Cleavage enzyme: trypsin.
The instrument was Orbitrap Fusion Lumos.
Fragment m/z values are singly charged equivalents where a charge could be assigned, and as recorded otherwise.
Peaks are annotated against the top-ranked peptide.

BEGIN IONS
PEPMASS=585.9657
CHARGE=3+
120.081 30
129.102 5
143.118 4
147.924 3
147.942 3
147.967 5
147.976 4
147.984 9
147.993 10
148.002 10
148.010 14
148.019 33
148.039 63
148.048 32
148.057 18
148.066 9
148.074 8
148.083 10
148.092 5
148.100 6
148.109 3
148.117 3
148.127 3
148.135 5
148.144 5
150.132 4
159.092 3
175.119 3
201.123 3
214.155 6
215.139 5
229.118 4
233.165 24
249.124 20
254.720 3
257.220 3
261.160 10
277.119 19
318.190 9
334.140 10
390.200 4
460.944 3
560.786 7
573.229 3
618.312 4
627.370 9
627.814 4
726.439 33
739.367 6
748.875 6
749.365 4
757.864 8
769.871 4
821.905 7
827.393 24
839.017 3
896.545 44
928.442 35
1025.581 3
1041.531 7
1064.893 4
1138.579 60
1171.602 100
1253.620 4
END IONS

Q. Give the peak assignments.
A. y2 at 318.190; y6 at 827.393; y7 at 928.442; y8 at 1041.531; y9 at 1138.579; y13++ at 821.905; b2 at 261.160; b3 at 390.200; b5 at 618.312; y9-H2O++ at 560.786; y12-H2O++ at 739.367; a2 at 233.165; imm F at 120.081; imm W at 159.092

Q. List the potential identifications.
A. LFELDPLTGEWHYK[+8.0142] [very strong]